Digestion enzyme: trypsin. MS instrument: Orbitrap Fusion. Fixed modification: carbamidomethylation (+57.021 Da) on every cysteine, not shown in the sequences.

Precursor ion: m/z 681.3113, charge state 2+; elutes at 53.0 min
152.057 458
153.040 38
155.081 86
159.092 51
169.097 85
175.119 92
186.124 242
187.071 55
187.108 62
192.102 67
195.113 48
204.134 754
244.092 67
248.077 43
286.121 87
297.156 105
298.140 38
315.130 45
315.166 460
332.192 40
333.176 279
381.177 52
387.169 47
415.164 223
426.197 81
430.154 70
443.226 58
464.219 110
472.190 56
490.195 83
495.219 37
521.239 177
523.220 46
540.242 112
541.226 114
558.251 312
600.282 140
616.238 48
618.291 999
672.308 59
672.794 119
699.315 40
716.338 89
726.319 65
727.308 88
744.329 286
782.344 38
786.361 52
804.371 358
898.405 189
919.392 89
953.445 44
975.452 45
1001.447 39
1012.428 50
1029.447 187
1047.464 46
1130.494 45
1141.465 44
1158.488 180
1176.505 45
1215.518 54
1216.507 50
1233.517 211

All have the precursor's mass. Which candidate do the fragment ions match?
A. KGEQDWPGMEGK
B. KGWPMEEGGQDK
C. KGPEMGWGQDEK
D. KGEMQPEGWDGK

KGEQDWPGMEGK, listed as A.

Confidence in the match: confident
Explained peaks:
618.291 y6
204.134 y2
315.166 b3
804.371 y7
558.251 b5
744.329 b6
333.176 y3
186.124 b2
415.164 internal PGME
1233.517 y11
898.405 b8
1029.447 b9
1158.488 b10
521.239 y5
600.282 y6-H2O
672.794 precursor-NH3 2+
541.226 b5-NH3
540.242 b5-H2O
464.219 y4
297.156 b3-H2O
716.338 a6
919.392 y8
727.308 b6-NH3
286.121 internal PGM
155.081 internal PG
169.097 b2-NH3
426.197 b4-NH3
430.154 internal GEQD
244.092 internal QD
726.319 b6-H2O
187.108 y2-NH3
672.308 precursor-H2O 2+
443.226 b4
472.190 internal PGMEG
187.071 internal GE
1215.518 b11
786.361 y7-H2O
159.092 immonium W
1216.507 y11-NH3
1012.428 b9-NH3
1047.464 y9
1130.494 a10
315.130 internal GEQ
1176.505 y10
1141.465 b10-NH3
1001.447 a9
298.140 b3-NH3